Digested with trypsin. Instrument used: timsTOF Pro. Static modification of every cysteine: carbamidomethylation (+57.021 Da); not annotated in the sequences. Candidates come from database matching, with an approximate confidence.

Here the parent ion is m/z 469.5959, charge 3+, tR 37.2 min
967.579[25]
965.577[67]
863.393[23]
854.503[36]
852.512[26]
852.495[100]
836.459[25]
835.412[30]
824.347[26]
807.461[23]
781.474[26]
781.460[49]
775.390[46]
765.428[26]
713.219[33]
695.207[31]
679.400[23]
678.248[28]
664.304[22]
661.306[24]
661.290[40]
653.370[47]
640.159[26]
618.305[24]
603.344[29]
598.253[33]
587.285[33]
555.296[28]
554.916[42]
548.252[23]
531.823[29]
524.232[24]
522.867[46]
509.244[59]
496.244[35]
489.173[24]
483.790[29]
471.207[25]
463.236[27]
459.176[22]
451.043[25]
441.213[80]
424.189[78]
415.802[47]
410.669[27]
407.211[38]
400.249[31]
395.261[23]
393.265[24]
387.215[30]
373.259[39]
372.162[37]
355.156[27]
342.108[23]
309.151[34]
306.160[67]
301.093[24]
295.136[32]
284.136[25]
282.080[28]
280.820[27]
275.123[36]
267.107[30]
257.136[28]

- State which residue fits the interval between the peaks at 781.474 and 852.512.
  The step is 71.038; alanine (A) has residue mass 71.037 and matches it.

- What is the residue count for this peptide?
  It has 12 residues.

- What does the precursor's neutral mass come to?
  1405.766 Da, calculated as (m/z − 1.00728) × 3.

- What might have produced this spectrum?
  #1 CLAPLAKVIHER (prob. 99%)

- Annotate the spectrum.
  * 441.213 = y_3
* 424.189 = y_3-NH3
* 965.577 = y_8
* 653.370 = y_5
* 483.790 = b_9++
* 531.823 = y_9++
* 555.296 = b_5
* 781.474 = y_6
* 852.512 = y_7
* 836.459 = b_8-NH3

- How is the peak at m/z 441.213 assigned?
  That's y_3 at m/z 441.213, in other words the last 3 residues (HER), charge 1+.

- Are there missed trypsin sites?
  1 missed, following K7.

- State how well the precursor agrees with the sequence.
  Calc. m/z 469.6027, error -14.6 ppm.